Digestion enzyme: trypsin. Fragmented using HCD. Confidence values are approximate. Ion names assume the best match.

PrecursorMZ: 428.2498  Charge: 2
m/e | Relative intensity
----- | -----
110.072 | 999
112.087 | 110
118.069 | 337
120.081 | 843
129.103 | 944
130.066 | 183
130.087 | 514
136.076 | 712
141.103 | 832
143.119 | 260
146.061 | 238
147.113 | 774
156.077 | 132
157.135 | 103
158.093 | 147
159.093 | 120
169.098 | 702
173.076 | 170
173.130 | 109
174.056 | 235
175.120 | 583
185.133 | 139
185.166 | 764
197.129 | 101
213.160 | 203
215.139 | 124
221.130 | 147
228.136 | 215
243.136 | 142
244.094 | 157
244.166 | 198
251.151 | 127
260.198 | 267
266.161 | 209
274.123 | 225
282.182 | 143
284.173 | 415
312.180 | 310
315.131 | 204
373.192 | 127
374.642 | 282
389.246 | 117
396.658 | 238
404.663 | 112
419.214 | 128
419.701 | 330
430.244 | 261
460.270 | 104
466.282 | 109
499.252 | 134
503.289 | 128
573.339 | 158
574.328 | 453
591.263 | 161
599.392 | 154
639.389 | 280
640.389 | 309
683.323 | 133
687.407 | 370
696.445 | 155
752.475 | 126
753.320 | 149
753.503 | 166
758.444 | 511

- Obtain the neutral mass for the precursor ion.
  Taking the proton mass 1.00728 off the m/z and then multiplying by 2 gives 854.485 Da.

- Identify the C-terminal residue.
  That is lysine (K).

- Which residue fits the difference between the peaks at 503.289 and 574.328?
  Observed 71.039, residue mass 71.037, matched to alanine (A).

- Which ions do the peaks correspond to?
  129.103 = y1-H2O+, 130.087 = y1-NH3+, 141.103 = a2+, 147.113 = y1+, 169.098 = b2+, 260.198 = y2+, 282.182 = b3+, 315.131 = internal ANE, 389.246 = y3+, 503.289 = y4+, 574.328 = y5+, 687.407 = y6+, 758.444 = y7+

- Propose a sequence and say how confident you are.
  1. PALANEIK, probability 0.99

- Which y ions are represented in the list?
  y1, y2, y3, y4, y5, y6 and y7.

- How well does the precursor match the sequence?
  theoretical_mz=428.2504; error=-1.3 ppm.

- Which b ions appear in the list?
  b2 and b3.